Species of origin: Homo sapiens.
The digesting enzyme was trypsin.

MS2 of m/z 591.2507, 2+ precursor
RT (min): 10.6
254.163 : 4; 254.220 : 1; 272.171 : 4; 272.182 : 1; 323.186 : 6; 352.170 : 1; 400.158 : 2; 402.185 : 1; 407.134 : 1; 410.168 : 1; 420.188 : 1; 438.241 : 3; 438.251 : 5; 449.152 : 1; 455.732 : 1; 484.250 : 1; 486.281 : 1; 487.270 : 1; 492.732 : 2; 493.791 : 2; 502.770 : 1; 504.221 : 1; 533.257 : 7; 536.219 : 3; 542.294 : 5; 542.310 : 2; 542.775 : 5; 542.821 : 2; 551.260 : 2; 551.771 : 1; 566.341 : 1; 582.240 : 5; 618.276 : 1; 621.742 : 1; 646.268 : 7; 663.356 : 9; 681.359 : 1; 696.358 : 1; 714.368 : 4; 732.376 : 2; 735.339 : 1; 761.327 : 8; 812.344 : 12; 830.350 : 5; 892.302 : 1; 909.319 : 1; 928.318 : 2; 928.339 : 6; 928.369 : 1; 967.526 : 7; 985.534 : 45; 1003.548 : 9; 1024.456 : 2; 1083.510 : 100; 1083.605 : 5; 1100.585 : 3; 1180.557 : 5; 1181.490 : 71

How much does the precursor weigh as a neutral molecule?
The value is 1180.487 Da, the product of (m/z − 1.00728) and 2.

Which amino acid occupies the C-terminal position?
The residue is arginine (R).

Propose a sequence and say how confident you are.
RPS[Phospho]PQPS[Phospho]PR, fairly high, 95%

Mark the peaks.
precursor 1181.49, b7-H3PO4 812.34, y6-H3PO4 663.36, y6 761.33, b5 646.27, b3-H3PO4 323.19, y7 928.34, y7-H3PO4 830.35, precursor-H2O 2+ 582.24, b2 254.16, y2 272.17, y4 536.22, y4-H3PO4 438.24, a5 618.28, b7-H2O 892.30

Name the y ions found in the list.
y2, y4, y6 and y7.